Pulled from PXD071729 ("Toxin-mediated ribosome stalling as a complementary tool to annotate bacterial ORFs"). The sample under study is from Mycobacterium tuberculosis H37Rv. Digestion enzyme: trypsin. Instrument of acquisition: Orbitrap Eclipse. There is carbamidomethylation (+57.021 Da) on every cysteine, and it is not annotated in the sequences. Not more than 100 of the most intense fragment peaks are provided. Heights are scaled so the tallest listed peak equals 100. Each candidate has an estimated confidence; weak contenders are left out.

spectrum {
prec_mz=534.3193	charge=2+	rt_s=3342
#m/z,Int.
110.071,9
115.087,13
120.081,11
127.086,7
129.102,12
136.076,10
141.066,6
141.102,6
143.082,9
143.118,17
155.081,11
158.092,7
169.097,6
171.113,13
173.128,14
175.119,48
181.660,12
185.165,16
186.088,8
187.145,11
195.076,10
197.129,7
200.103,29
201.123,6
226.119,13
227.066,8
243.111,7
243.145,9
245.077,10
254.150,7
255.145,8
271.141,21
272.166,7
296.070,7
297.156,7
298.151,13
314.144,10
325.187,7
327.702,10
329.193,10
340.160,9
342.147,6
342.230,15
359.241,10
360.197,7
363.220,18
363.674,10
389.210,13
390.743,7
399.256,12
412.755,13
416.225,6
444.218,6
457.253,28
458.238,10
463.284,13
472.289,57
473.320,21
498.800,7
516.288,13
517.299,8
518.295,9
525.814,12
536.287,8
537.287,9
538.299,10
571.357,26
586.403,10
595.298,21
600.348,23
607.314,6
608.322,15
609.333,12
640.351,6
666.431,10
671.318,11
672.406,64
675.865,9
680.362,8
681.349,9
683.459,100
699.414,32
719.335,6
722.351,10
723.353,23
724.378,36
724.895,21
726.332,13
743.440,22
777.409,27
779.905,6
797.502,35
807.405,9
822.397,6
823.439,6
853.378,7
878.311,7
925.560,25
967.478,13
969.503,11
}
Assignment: AAGANPLGLKR, secure
Modified residues: none
Mass error: -0.6 ppm
Share of listed intensity explained: 31%
Backbone bonds with an ion: 8 of 10
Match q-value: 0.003
Source protein: Chaperonin GroEL 2 (groEL2, P9WPE7)
Residues: 107-117
Termini: one end was not made by the enzyme
Order taken from the database: G8-K10
Annotation: 115.087 -> a2 | 143.082 -> b2 | 158.092 -> y1-NH3 | 175.119 -> y1 | 200.103 -> b3 | 243.111 -> GAN internal | 243.145 -> a4 | 271.141 -> b4 | 314.144 -> AGAN internal | 325.187 -> NPL internal | 340.160 -> GANP internal | 342.230 -> y6++ | 390.743 -> y7-NH3++ | 399.256 -> y7++ | 463.284 -> y9++ | 473.320 -> y4 | 498.800 -> y10++ | 525.814 -> p-NH3++ | 586.403 -> y5 | 666.431 -> y6-NH3 | 683.459 -> y6 | 797.502 -> y7 | 925.560 -> y9